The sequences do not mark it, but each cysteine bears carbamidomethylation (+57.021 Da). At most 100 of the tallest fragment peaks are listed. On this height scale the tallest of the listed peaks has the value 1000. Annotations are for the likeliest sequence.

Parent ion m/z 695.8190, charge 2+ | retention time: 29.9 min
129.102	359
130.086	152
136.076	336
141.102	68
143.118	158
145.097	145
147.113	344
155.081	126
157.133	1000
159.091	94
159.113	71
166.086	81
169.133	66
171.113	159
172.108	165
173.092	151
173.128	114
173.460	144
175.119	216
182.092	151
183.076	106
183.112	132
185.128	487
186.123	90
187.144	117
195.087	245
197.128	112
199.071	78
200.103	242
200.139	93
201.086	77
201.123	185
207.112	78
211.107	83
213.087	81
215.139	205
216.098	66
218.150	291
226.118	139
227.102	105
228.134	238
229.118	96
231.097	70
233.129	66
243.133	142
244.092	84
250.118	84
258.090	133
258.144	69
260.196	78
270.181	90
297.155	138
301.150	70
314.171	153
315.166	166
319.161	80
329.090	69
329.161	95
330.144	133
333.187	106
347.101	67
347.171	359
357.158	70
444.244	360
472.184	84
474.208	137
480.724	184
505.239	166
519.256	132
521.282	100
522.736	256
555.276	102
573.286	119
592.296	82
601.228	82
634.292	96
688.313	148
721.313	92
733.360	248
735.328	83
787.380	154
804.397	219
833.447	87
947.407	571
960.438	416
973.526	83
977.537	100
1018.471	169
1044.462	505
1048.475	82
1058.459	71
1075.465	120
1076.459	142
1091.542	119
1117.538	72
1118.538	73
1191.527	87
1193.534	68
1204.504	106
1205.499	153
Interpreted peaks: 147.113 is y1; 218.150 is y2; 444.244 is y4; 573.286 is y5; 688.313 is y6; 787.380 is y7; 474.208 is y8 2+; 522.736 is y9 2+; 1191.527 is y10; 200.103 is b2; 347.171 is b3; 129.102 is y1-H2O; 130.086 is y1-NH3; 200.139 is y2-H2O; 201.123 is y2-NH3; 555.276 is y5-H2O; 182.092 is b2-H2O; 183.076 is b2-NH3; 329.161 is b3-H2O; 330.144 is b3-NH3; 172.108 is a2; 357.158 is PCV internal; 472.184 is PCVD internal; 601.228 is PCVDE internal
Best hit: QAFPCVDEPEAK - 0.99
Mods: only the fixed ones | Molecular formula: C60H91N15O21S | Precursor mass error: -0.0 ppm | Residues whose order the peaks leave open: Q1-A2, P9-E10

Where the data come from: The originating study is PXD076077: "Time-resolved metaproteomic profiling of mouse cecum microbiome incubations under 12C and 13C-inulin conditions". The enzyme used for digestion was trypsin. Spectra were acquired by HCD fragmentation; the instrument was Orbitrap Fusion.